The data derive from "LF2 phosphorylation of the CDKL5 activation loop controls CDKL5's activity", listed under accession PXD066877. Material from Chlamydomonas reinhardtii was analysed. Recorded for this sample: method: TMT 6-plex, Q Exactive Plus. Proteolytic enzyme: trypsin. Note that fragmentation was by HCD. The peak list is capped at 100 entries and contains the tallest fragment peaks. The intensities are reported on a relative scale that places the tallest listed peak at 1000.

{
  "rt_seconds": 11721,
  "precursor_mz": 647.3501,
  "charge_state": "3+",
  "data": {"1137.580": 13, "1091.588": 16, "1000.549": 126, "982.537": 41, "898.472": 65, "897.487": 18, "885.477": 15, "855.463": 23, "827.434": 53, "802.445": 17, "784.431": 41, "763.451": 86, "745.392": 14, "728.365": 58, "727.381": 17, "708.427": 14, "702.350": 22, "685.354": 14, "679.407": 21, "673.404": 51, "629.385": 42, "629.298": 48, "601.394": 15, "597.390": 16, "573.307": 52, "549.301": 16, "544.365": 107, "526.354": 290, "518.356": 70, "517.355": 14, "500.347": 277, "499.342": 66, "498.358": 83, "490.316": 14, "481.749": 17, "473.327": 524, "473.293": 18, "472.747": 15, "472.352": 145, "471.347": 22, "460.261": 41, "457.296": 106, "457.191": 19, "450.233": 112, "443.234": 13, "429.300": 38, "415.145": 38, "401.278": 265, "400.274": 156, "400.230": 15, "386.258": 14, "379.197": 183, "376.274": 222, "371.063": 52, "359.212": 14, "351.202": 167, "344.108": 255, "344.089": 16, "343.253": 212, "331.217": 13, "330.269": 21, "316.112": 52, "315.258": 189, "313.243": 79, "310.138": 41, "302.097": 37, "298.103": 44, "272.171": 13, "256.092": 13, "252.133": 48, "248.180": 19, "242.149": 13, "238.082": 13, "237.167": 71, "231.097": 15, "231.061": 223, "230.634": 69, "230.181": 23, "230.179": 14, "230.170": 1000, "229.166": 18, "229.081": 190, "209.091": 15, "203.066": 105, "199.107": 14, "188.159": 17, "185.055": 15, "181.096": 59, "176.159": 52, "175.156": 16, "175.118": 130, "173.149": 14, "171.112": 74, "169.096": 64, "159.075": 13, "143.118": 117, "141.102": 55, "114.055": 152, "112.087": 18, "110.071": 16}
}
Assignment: [+42.0106]-ADDAPAK[+229.1629]PTEEAPK[+229.1629], almost certain
Mods: acetylation on the N-terminus, a TMT 6/10/11-plex tag on K7 and a TMT 6/10/11-plex tag on K14 | Molecular formula: C79[13C]8H140N18[15N]2O29 | Calculated monoisotopic mass: 1939.0304 Da | Error: -1.0 ppm | Intensity explained: 44% | Protein: RNA helicase (CHLRE_06g306850v5, A0A2K3DRJ8) | Position in protein: 2-15 | Order taken from the database: P5-A6, P8-T9
Identified fragments: 114.055 b1, 229.081 b2, 230.170 cleaved tag, 237.167 y2^2+, 302.097 int. DDA, 316.112 a3, 344.108 b3, 376.274 y1, 415.145 b4, 457.191 int. PTEE, 473.327 y2, 526.354 y3-H2O, 544.365 y3, 597.390 int. APAK[+229.1629], 673.404 y4, 679.407 y8^2+, 763.451 y10^2+, 784.431 y5-H2O, 802.445 y5, 982.537 y7-H2O, 1000.549 y7